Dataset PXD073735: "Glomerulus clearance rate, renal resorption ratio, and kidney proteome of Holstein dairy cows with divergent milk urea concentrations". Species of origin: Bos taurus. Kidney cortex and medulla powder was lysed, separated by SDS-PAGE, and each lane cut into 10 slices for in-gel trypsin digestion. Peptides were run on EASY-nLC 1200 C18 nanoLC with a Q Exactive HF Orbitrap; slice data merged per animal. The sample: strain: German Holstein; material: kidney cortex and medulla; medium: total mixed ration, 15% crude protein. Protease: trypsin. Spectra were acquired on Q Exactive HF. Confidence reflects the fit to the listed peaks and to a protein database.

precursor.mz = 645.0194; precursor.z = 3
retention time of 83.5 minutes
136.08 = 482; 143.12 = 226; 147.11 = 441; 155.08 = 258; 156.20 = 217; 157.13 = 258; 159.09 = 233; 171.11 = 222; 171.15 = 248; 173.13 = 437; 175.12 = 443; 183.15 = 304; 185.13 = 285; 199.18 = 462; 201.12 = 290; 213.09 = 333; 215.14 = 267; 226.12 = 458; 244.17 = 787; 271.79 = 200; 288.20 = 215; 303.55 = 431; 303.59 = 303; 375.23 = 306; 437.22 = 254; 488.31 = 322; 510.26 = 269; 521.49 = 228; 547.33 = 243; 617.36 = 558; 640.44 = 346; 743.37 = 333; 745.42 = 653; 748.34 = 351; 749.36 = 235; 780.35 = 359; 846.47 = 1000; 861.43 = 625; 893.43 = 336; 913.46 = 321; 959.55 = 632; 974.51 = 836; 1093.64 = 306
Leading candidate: KGWFNDIIITQELSIR
Estimated probability: 0.90
Other possibilities: n/a
Mods: none; Monoisotopic mass: 1932.0469 Da; Precursor error: -5.4 ppm; Matched intensity: 38%; Bond coverage: 10 of 15; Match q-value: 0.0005; From protein: Hepatitis A virus cellular receptor 1 (MGC137099, Q2KII3); Position in protein: 110-125; Species: Bos taurus; Order not fixed by the main ion series: K1-D6
Peak identities: 846.47 (y7), 974.51 (b8), 745.42 (y6), 959.55 (y8), 861.43 (b7), 617.36 (y5), 175.12 (y1), 748.34 (b6), 488.31 (y4), 375.23 (y3), 159.09 (imm(W)), 288.20 (y2)